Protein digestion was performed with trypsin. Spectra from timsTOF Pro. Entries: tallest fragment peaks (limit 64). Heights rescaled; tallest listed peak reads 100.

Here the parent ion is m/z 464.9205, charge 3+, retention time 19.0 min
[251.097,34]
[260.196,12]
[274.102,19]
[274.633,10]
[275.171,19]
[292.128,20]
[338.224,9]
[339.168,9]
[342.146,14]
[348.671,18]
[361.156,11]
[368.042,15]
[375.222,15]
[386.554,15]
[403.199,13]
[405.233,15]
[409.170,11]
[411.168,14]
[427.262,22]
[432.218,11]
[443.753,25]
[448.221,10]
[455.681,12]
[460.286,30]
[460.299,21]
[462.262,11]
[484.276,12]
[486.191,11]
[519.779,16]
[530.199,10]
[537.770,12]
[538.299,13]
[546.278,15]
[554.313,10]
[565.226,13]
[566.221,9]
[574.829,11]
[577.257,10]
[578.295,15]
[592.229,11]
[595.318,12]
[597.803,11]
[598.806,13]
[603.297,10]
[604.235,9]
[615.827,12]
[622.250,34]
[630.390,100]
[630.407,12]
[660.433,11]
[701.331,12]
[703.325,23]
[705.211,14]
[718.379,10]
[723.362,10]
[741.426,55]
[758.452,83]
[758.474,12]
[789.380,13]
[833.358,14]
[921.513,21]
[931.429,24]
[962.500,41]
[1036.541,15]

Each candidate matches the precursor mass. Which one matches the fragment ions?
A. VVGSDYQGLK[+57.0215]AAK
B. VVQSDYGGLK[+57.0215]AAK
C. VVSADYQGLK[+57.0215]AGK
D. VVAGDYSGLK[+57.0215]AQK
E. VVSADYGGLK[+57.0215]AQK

Best fit: C

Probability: 0.90
Peak labels: 630.39 y6 | 758.45 y7 | 741.43 y7-NH3 | 460.29 y4 | 427.26 GLK[+57.0215]A internal | 921.51 y8 | 275.17 y3 | 274.10 SAD internal | 1036.54 y9 | 595.32 b11++ | 597.80 y11++